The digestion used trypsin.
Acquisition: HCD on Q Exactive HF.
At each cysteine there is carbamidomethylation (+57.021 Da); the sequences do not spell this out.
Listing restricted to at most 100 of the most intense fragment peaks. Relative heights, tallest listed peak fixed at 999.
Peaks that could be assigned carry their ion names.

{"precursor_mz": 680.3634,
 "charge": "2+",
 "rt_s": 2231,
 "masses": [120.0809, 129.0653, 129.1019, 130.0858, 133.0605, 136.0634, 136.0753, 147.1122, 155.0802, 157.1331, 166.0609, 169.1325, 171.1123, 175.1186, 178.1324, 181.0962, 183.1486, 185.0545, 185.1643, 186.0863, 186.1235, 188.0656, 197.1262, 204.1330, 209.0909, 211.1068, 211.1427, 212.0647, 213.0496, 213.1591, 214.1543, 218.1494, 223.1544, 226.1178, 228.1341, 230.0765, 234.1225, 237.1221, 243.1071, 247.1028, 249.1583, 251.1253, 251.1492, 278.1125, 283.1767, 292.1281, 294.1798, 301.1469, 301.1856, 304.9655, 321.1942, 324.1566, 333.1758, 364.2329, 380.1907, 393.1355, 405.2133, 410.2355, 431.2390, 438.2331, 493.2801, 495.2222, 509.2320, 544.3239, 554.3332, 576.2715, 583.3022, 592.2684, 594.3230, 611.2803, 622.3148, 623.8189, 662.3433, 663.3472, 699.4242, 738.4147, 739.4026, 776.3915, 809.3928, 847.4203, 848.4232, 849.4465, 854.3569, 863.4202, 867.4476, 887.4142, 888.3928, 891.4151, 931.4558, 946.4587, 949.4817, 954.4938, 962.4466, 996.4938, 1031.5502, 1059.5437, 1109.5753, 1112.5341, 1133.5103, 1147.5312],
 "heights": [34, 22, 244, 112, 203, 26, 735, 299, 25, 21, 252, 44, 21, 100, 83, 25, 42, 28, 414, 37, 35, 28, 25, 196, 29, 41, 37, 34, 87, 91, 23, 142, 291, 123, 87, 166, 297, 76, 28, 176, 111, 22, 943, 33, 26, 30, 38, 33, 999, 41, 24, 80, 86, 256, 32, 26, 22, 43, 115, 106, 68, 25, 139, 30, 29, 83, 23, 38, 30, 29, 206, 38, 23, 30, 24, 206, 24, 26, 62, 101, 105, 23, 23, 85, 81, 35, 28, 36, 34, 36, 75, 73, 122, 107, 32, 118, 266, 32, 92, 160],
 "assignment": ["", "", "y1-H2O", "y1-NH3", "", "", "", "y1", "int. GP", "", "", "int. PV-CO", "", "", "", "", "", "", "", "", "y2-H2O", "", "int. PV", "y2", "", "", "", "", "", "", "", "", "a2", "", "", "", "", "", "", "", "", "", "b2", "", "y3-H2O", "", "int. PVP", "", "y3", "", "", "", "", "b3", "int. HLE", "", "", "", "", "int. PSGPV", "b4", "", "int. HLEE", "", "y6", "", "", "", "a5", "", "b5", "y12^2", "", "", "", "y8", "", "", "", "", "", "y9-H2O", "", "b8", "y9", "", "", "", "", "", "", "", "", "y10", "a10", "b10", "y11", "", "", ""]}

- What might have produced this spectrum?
  LHLEEPSGPVPGK
How sure: very strong, 99%
Not ruled out: none

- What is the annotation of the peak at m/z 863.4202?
  m/z 863.4202 is b8: the first 8 residues (LHLEEPSG), charge 1+.

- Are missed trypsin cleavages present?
  No missed sites.